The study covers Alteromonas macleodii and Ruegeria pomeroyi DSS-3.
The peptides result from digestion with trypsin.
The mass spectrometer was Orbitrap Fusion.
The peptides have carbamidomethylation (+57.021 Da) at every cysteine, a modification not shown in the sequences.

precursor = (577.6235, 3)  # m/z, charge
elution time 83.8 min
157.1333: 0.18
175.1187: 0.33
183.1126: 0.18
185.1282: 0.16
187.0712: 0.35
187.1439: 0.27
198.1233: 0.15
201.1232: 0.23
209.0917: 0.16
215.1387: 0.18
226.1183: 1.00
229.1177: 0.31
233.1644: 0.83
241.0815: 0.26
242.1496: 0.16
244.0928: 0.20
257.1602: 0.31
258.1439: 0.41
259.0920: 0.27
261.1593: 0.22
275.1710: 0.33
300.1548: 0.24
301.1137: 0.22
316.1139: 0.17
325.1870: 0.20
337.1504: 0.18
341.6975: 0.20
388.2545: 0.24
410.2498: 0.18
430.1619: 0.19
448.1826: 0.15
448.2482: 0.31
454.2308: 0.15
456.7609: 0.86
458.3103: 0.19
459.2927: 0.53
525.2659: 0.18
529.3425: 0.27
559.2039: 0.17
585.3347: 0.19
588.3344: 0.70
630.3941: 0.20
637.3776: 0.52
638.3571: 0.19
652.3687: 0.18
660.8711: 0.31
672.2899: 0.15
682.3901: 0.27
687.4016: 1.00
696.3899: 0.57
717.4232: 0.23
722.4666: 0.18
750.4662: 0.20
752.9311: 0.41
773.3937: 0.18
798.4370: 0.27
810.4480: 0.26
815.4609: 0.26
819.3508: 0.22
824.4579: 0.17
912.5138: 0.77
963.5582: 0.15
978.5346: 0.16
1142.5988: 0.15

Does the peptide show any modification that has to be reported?
No modification to report.

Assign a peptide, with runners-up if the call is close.
LFGGGEEEPQVEALQK
Chance of being right: 99%
Close rivals: none in contention

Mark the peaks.
233.1644 -> a2, 244.0928 -> int. GGE, 257.1602 -> y2-H2O, 258.1439 -> y2-NH3, 261.1593 -> b2, 275.1710 -> y2, 300.1548 -> int. VEA, 301.1137 -> int. GGGE, 316.1139 -> int. GEE, 325.1870 -> int. PQV, 388.2545 -> y3, 448.2482 -> y8-NH3²⁺, 454.2308 -> int. EPQV, 456.7609 -> y8²⁺, 459.2927 -> y4, 525.2659 -> int. PQVEA, 588.3344 -> y5, 687.4016 -> y6, 798.4370 -> y7-NH3, 815.4609 -> y7, 819.3508 -> b8, 912.5138 -> y8
Looks chimeric with: ITEDKYNFSTAGIIR (3+, m/z 576.64): 175.1187 -> y1, 215.1387 -> b2, 458.3103 -> y4, 529.3425 -> y5, 630.3941 -> y6, 717.4232 -> y7, 978.5346 -> y9